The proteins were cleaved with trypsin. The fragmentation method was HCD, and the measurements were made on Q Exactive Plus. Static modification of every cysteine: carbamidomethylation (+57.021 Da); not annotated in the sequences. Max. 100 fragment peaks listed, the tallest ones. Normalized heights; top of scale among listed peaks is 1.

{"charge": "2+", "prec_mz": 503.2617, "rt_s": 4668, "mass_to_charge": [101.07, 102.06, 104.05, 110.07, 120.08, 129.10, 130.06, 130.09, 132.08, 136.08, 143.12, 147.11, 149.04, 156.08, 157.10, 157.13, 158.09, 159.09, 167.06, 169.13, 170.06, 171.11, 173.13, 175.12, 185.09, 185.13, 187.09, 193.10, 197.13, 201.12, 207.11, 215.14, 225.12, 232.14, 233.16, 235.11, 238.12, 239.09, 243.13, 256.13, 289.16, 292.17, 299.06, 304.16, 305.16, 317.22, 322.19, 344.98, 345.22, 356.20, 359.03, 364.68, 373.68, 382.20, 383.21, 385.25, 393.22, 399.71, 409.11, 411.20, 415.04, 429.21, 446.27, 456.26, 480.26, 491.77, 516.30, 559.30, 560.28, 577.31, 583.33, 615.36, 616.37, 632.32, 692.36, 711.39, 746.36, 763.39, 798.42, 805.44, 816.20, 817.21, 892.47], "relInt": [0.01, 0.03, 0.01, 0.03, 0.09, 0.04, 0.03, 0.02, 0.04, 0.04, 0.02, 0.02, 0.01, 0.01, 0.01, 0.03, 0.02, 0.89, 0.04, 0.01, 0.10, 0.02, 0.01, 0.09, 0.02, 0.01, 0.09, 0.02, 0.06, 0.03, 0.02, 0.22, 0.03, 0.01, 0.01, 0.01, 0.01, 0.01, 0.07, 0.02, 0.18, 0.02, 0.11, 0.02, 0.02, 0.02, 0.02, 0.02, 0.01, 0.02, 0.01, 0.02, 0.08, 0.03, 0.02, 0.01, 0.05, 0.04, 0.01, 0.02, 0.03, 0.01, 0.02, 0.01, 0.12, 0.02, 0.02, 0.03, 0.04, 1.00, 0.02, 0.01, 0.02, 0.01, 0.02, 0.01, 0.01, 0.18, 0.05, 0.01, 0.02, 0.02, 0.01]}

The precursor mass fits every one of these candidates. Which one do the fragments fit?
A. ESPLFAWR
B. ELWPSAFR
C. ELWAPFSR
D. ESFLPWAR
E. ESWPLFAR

ELWPSAFR (B). How many b and y ions match? 1 for A, 10 for B, 7 for C, 1 for D and 2 for E.

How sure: 99%
Interpreted peaks: [(577.31, "y5"), (159.09, "imm. W"), (215.14, "a2"), (289.16, "y5(2+)"), (763.39, "y6"), (480.26, "y4"), (175.12, "y1"), (120.08, "imm. F"), (373.68, "y6-17(2+)"), (243.13, "b2"), (393.22, "y3"), (560.28, "y5-17"), (225.12, "b2-18"), (559.30, "y5-18"), (382.20, "y6(2+)"), (102.06, "a1"), (185.09, "int(PS)"), (411.20, "b3-18"), (322.19, "y2"), (305.16, "y2-17"), (256.13, "int(PSA)"), (158.09, "y1-17"), (746.36, "y6-17"), (238.12, "int(PSA-18)"), (429.21, "b3"), (157.10, "int(PS-28)")]